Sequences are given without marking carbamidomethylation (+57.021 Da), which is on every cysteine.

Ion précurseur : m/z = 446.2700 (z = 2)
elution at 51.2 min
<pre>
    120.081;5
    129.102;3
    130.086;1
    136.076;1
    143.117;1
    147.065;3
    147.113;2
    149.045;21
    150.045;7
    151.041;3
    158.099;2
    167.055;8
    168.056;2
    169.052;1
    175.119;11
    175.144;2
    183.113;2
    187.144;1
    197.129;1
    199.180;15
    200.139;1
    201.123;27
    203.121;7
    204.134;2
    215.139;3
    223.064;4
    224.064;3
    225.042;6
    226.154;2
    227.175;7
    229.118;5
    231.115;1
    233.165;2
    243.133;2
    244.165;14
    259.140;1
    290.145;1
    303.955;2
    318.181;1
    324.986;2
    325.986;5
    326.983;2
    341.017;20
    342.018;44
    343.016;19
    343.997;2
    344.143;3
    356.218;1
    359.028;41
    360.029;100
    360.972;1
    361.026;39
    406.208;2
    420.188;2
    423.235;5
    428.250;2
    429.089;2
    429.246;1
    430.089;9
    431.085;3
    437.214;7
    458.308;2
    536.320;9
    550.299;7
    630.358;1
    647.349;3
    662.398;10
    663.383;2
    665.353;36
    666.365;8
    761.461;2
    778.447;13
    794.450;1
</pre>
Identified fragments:
- 120.081: F immonium
- 129.102: y1-H2O
- 130.086: y1-NH3
- 147.113: y1
- 199.180: a2
- 227.175: b2
- 356.218: b3
- 536.320: y4
- 647.349: y5-H2O
- 778.447: y6
Best hit: IIENFKK
Confidence: unlikely, 30%
Alternative assignments: LLETFLR [unlikely, 25%]
Observed mass: 890.525 Da

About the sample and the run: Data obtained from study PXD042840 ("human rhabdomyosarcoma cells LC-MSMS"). Species of origin: Homo sapiens. Recorded for this sample: strain: RD cell line; EV-A71 strain H; material: cells; medium: DMEM with 2% FBS; treatment: EV-A71 infection + vehicle (PBS); dose: MOI 0.01; time: 24 h. Protein cleavage by trypsin. Instrument: Q Exactive HF (fragmentation by HCD).